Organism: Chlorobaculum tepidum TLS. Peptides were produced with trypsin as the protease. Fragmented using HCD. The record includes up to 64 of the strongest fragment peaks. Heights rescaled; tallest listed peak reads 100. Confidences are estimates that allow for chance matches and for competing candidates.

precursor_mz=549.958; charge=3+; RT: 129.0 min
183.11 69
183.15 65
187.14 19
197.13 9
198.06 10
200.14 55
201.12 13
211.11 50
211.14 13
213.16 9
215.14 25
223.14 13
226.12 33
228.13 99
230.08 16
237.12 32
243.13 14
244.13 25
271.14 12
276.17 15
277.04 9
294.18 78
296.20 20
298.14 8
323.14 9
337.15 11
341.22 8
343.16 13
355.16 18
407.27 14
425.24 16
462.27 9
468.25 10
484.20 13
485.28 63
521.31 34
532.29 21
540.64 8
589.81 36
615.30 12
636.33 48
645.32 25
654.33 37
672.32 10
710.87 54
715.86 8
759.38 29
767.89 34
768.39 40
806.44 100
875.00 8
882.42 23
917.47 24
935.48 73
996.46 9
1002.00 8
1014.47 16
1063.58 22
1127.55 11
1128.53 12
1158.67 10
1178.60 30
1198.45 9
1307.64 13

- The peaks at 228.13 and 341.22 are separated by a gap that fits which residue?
  The step is 113.09; leucine or isoleucine (L/I) has residue mass 113.08 and matches it.

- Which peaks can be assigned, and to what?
  y(2) 294.18 | y(3) 407.27 | y(4) 521.31 | y(5) 636.33 | y(7) 806.44 | y(8) 935.48 | y(8)^2+ 468.25 | y(9) 1063.58 | y(9)^2+ 532.29 | y(10) 1178.60 | y(10)^2+ 589.81 | y(11) 1307.64 | y(11)^2+ 654.33 | y(12)^2+ 710.87 | y(13)^2+ 767.89 | b(2) 228.13 | b(3) 341.22 | b(10) 1127.55 | y(2)-H2O 276.17 | y(8)-H2O 917.47 | y(11)-H2O^2+ 645.32 | y(13)-NH3^2+ 759.38 | b(2)-NH3 211.11 | b(8)-NH3 882.42 | a(2) 200.14 | LE-CO internal 215.14 | DN internal 230.08 | LE internal 243.13 | DK internal 244.13 | IDN internal 343.16 | y(13)^2+ iso1 768.39

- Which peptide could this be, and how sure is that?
  LNLEDKEGIDNLFK - 99%

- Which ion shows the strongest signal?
  m/z 806.44 is assigned as y(7), that is, the last 7 residues (GIDNLFK), charge 1+.

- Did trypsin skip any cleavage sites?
  The number of missed sites is 1: after K6.

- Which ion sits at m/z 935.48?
  What appears at m/z 935.48 is y(8), namely the last 8 residues (EGIDNLFK), charge 1+.